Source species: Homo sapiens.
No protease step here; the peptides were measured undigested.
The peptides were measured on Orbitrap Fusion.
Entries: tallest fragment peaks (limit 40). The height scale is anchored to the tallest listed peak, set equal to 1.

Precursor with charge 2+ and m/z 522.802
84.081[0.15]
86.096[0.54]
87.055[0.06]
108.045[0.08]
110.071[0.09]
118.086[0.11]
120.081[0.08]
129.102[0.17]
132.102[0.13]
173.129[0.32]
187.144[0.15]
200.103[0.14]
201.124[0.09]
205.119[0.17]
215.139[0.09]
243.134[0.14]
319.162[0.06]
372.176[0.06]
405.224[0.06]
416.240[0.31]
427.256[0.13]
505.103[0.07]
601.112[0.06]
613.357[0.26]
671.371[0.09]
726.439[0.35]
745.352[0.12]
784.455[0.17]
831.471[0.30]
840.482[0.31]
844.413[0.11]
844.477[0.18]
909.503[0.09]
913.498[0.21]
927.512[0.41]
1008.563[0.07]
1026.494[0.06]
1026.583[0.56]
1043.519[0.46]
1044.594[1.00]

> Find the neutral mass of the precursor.
Mass (neutral) 1043.589 Da, computed as (m/z − 1.00728) × 2.

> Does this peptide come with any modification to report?
Modifications to report: none.

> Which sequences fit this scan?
{"KLEELLNSV": "99%"}

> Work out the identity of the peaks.
ion	m/z
imm K-NH3	84.081
imm L/I	86.096
imm N	87.055
y1	118.086
y2	205.119
y3	319.162
LEE internal	372.176
b5	613.357
b6	726.439
b7	840.482
b8-H2O	909.503
b8	927.512
precursor	1044.594

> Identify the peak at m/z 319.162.
m/z 319.162 corresponds to y3, i.e. the last 3 residues (NSV), charge 1+.

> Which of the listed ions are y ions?
y1, y2 and y3.

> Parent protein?
Cytoplasmic dynein 2 heavy chain 1 (DYNC2H1, Q8NCM8), residues 3129 to 3137.